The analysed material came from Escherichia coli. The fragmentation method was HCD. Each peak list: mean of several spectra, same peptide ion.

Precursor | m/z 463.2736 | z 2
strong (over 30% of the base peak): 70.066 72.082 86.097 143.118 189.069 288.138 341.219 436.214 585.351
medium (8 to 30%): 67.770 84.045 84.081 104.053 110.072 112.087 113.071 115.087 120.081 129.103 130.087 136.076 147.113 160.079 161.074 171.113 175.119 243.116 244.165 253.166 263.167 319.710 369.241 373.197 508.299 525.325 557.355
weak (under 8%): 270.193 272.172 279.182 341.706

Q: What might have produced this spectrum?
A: GMVLPRPR, almost certain

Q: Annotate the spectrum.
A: 70.07 [imm(P)] | 72.08 [imm(V)] | 86.10 [imm(L/I)] | 104.05 [imm(M)] | 112.09 [imm(R-NH3)] | 161.07 [a2] | 175.12 [y1] | 189.07 [b2] | 263.17 [y4^2+] | 272.17 [y2] | 288.14 [b3] | 319.71 [y5^2+] | 369.24 [y6^2+] | 508.30 [y4-NH3] | 525.33 [y4]